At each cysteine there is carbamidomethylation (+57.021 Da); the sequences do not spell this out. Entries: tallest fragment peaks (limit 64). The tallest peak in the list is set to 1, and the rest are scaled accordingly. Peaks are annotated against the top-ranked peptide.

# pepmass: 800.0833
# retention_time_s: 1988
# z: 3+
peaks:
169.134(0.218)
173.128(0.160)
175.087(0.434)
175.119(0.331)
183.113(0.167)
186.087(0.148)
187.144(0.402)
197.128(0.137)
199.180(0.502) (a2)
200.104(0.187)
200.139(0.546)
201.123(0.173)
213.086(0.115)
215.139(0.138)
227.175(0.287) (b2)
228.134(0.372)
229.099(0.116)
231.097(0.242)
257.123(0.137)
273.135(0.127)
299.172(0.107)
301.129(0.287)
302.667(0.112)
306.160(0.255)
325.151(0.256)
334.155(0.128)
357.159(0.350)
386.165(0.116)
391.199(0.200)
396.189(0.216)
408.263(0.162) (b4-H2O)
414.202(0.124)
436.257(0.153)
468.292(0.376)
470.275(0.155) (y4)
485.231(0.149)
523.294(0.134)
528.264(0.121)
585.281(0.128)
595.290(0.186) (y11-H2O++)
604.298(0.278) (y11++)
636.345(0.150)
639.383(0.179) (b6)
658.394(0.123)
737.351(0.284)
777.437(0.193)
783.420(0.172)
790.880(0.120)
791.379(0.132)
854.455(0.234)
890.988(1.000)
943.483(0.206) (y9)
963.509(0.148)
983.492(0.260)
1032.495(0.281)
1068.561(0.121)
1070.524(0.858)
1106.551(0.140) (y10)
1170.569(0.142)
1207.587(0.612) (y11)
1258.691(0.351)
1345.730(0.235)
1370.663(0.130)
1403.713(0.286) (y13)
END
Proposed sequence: IIAQVNPMQPVTYGDSTIHVSK (fairly confident)
Molecular formula: C106H172N28O33S
Share of listed intensity explained: 20%
Order taken from the database: A3-N6, P7-Q9, P10-V11, G14-I18, H19-K22

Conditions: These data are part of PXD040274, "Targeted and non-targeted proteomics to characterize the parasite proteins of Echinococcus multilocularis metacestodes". Taxon: Echinococcus multilocularis. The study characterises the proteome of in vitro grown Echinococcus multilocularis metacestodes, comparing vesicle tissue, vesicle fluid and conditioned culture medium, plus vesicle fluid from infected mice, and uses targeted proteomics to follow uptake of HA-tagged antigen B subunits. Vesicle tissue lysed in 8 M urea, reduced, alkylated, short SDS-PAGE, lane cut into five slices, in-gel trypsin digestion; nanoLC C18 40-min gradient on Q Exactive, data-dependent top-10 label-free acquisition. Conditions of this sample: material: metacestode vesicle tissue; method: nanoLC C18, Q Exactive, data-dependent label-free. Proteolytic enzyme: trypsin. Precursor fragmentation: HCD.